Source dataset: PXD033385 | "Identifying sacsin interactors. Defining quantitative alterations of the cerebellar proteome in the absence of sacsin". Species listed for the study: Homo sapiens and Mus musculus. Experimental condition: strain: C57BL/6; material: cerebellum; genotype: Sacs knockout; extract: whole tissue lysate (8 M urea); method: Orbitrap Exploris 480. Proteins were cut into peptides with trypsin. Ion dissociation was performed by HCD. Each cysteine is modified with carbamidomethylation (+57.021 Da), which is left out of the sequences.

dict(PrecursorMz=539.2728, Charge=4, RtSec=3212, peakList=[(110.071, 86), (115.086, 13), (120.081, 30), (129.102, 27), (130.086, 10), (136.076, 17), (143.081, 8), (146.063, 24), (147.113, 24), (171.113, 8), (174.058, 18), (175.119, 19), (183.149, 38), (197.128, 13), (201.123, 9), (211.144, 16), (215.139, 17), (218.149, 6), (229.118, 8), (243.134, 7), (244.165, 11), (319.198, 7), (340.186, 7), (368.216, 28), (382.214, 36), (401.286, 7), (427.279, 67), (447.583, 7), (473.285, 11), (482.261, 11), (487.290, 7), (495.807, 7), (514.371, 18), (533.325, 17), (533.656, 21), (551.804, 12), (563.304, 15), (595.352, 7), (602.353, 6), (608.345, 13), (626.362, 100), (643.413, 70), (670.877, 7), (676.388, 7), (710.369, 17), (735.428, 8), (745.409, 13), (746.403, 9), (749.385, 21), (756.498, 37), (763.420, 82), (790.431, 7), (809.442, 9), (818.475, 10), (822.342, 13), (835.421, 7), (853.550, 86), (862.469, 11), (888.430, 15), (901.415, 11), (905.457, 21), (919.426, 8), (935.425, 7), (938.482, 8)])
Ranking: {"EIFDSRGNPTVEVDLYTAK": "99%"}
Elemental formula: C95H148N24O33; Monoisotopic mass: 2153.0641 Da; Precursor error: -0.9 ppm; Backbone bonds with an ion: 9 of 18
Matched peaks: immonium F (120.081), y1-H2O (129.102), y1 (147.113), a2 (215.139), y6 (710.369), immonium Y (136.076), y4 (482.261), b8-H2O (901.415), y1-NH3 (130.086), y2-NH3 (201.123), y7 (809.442), y8 (938.482), b8 (919.426), y3 (319.198), b2 (243.134), y2 (218.149)